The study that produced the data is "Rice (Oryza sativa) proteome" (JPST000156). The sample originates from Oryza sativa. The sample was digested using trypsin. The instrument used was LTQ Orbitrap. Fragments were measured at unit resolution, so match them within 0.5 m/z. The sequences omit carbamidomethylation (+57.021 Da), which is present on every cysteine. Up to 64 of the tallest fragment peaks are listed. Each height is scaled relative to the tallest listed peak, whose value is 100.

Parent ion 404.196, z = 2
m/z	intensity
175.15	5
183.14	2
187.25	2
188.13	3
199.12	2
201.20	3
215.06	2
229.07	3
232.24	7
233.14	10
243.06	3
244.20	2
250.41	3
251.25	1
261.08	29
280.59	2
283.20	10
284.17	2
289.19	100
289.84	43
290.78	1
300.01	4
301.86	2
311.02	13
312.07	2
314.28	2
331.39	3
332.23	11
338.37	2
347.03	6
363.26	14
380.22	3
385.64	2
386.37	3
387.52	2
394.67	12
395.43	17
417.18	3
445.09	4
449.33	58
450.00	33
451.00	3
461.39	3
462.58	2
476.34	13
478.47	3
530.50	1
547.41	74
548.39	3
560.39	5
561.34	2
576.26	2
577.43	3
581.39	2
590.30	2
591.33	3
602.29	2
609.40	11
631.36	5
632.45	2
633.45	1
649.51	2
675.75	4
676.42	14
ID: MEALMGR (99%)
Mods: none
Elemental formula: C32H58N10O10S2
Calculated monoisotopic mass: 806.3779 Da
Intensity explained: 34%
Cleavages seen: 6 of 6
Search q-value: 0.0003
Assigned peaks:
547.41 → y5+
261.08 → b2+
395.43 → p-H2O++
363.26 → y3+
676.42 → y6+
476.34 → y4+
332.23 → b3+
233.14 → a2+
232.24 → y2+
175.15 → y1+
243.06 → b2-H2O+
576.26 → b5+